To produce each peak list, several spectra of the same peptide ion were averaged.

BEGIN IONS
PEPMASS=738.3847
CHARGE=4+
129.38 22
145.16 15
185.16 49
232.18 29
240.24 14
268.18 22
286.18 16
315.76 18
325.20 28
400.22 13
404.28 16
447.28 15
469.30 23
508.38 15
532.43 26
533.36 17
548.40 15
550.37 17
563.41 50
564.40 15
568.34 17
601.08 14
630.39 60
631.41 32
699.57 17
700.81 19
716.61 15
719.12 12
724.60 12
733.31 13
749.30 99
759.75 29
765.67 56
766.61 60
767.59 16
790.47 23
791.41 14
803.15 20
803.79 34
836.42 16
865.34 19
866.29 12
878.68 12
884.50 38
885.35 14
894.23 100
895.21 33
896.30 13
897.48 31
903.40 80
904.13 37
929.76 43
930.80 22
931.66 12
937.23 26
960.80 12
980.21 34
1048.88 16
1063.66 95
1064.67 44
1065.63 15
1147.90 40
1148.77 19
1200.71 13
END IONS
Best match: AATGGSVLPTHTAPSAPAYHPSSTKPPPPR
Match probability: 99%
Theoretical neutral mass: 2949.5097 Da
Cleavages seen: 15 of 29
Order not fixed by the main ion series: A2-T3, S6-L8, P14-A16, P17-Y19, P21-K25, P28-R30
Ions assigned:
| m/z | ion |
|---|---|
| 185.16 | y3 2+ |
| 532.43 | y10 2+ |
| 563.41 | y5 |
| 564.40 | y5 isotope |
| 601.08 | y11 2+ |
| 630.39 | b20 3+ |
| 699.57 | y20 3+ |
| 733.31 | y21 3+ |
| 765.67 | y22 3+ |
| 766.61 | y14 2+ |
| 836.42 | y24 3+ or y16-H2O 2+ |
| 865.34 | y25 3+ |
| 884.50 | y26 3+ |
| 894.23 | y17 2+ |
| 903.40 | y27 3+ |
| 929.76 | y18 2+ |
| 960.80 | y29 3+ |
| 980.21 | y19 2+ |
| 1048.88 | y20 2+ |
| 1063.66 | y10 |
| 1064.67 | y10 isotope |
| 1147.90 | y22 2+ |
| 1200.71 | y11 |

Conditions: The material is from Zea mays. Frag. method: HCD. Fragment tolerance: 0.5 m/z.